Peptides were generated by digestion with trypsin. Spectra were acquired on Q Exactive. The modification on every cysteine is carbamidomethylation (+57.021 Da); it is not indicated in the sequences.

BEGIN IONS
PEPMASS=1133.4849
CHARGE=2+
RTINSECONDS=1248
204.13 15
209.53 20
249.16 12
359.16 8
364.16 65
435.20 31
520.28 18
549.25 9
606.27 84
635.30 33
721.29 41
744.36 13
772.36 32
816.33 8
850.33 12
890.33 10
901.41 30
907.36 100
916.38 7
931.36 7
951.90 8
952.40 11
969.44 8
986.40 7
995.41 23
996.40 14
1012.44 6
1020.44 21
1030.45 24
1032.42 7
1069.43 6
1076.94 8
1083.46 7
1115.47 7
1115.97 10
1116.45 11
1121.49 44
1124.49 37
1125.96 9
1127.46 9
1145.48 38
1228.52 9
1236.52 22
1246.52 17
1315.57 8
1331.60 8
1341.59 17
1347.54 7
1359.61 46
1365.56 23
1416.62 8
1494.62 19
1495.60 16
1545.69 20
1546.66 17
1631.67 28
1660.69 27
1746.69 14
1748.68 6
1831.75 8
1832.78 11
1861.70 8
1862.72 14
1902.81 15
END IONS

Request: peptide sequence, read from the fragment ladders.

The precursor's neutral mass is 2264.955 Da, given m/z 1133.4849 and charge 2+.

y series (read from the C-terminus; start 19.018, water plus a proton):
y2 204.13: +185.11 = a gap, perhaps G + K
y3 364.16: +160.03 = C(+57.02)
y4 435.20: +71.04 = A
y5 549.25: +114.05 = N
y6 606.27: +57.02 = G
y7 721.29: +115.02 = D
y8 850.33: +129.04 = E
y9 907.36: +57.03 = G
y10 1020.44: +113.08 = L/I
y11 1121.49: +101.05 = T
y12 1236.52: +115.03 = D
y13 1365.56: +129.04 = E
y14 1494.62: +129.06 = E
y15 1631.67: +137.05 = H
y16 1746.69: +115.02 = D
y17 1861.70: +115.01 = D
Gap from the last y ion to MH+: 404.26 = an unread stretch

The b ladder begins at 1.007 (a proton) and is read from the N-terminus:
b ion 520.28: +519.27 = an unread stretch
b ion 635.30: +115.02 = D
b ion 772.36: +137.06 = H
b ion 901.41: +129.05 = E
b ion 1030.45: +129.04 = E
b ion 1145.48: +115.03 = D
b ion 1246.52: +101.04 = T
b ion 1359.61: +113.09 = L/I
b ion 1416.62: +57.01 = G
b ion 1660.69: +244.07 = a gap, perhaps D + E, or M(+15.99) + P
b ion 1831.75: +171.06 = a gap, perhaps G + N

Combined: [404.26 Da]DDHEEDTLGEDGNAC[185.11 Da]. These steps give only the mass of each gap. L stands for leucine or isoleucine, which have the same mass.

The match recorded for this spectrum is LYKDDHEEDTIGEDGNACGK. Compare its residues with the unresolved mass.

The gap of 404.26 is LYK, calculated 404.242.
The gap of 185.11 is GK, calculated 185.116.
The peptide's calculated mass is 2264.949 Da.

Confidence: 99%
Ion assignments: y2 (204.13) | y3 (364.16) | y4 (435.20) | y5 (549.25) | y6 (606.27) | y7 (721.29) | y8 (850.33) | y9 (907.36) | y10 (1020.44) | y11 (1121.49) | y12 (1236.52) | y13 (1365.56) | y14 (1494.62) | y15 (1631.67) | y15 2+ (816.33) | y16 (1746.69) | y17 (1861.70) | y17 2+ (931.36) | y18 2+ (995.41) | y19 2+ (1076.94) | b4 (520.28) | b5 (635.30) | b6 (772.36) | b7 (901.41) | b8 (1030.45) | b9 (1145.48) | b10 (1246.52) | b11 (1359.61) | b12 (1416.62) | b13 (1545.69) | b14 (1660.69) | b16 (1831.75) | b16 2+ (916.38) | b17 (1902.81) | b17 2+ (951.90) | y9-NH3 (890.33) | y13-H2O (1347.54) | y18-H2O 2+ (986.40) | b8-H2O (1012.44) | b9-H2O (1127.46) | b10-H2O (1228.52) | b11-H2O (1341.59) | a2 (249.16) | a6 (744.36) | p-H2O 2+ (1124.49) | internal KDD (359.16) | b17 2+ M+1 (952.40) | y17 M+1 (1862.72)